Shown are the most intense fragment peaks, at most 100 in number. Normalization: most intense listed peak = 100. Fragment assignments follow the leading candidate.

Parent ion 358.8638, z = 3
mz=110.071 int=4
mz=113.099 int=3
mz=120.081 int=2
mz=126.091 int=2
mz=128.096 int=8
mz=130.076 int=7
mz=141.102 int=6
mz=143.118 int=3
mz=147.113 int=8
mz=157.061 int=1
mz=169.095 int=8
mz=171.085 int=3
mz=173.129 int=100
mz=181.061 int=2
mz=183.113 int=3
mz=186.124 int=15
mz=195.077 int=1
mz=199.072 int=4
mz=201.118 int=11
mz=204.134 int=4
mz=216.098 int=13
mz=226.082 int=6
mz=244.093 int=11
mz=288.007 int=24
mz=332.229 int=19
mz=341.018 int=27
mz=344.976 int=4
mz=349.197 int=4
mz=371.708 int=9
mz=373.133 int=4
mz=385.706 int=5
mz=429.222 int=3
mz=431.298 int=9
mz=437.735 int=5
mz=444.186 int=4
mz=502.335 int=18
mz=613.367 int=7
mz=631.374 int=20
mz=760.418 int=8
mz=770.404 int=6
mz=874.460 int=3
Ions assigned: 173.13 -> a2, 631.37 -> y5, 332.23 -> y2, 502.34 -> y4, 216.10 -> int NE-CO, 244.09 -> int NE, 431.30 -> y3, 371.71 -> y6-H2O++, 760.42 -> y6, 147.11 -> y1, 613.37 -> y5-H2O, 226.08 -> int NE-H2O, 437.74 -> y7++, 373.13 -> int NEE, 429.22 -> y7-NH3++, 874.46 -> y7, 183.11 -> b2-H2O
Putative peptide: SLNEEAVK[Carbamidomethyl]K
Estimated probability: 60%
Not ruled out: SLNEEAVKK[Carbamidomethyl] - 15%
Same sequence; the site is what is uncertain.
Neutral mass: 1073.570 Da

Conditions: The sample was taken from Homo sapiens. The study tests whether human amniotic fluid glycoproteins bind the macrophage galactose-type C-type lectin (MGL, CLEC10A), a possible immunoregulatory route during pregnancy. Amniotic fluid proteins were isolated by MGL pull-down and by the GalNAc-binding lectins WFL and VVL, and identified by LC-MS/MS. MGL-isolated proteins were also separated by gel into fractions. Peptides were produced with trypsin as the protease. Measurements were performed with Orbitrap Exploris 480 as the instrument.